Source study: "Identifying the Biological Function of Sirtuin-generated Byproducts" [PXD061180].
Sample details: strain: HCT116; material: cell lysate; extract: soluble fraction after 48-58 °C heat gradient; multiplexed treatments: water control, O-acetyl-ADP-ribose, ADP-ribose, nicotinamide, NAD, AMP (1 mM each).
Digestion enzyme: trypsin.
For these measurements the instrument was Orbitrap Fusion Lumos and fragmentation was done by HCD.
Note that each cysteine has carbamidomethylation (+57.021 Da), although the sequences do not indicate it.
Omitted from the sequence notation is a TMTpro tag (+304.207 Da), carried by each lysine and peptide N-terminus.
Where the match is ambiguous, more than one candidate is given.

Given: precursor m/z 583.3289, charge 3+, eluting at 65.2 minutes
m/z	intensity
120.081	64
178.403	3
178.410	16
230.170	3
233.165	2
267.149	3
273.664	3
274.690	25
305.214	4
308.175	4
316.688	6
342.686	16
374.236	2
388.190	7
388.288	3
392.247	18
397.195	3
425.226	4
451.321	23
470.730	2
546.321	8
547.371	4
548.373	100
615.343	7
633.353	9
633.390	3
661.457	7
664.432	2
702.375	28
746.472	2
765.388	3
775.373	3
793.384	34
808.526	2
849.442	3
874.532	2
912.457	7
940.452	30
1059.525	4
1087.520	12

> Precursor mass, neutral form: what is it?
First m/z − 1.00728, then × 3: 1746.965 Da.

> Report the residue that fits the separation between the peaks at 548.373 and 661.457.
gap=113.084; residue=leucine or isoleucine (L/I); residue mass=113.084

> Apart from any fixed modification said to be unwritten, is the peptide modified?
No, none.

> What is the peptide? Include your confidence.
1. SPGSCFFLPK, probability 0.99

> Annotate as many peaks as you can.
{"120.081": "F immonium", "274.690": "y2++", "305.214": "cleaved tag", "392.247": "b1+", "451.321": "y1+", "546.321": "b3+", "548.373": "y2+", "615.343": "b4-H2O+", "633.353": "b4+", "661.457": "y3+", "765.388": "a5+", "775.373": "b5-H2O+", "793.384": "b5+", "808.526": "y4+", "912.457": "a6+", "940.452": "b6+", "1059.525": "a7+", "1087.520": "b7+"}

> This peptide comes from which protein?
Threonine--tRNA ligase 1, cytoplasmic (TARS1, P26639), residues 339 to 348.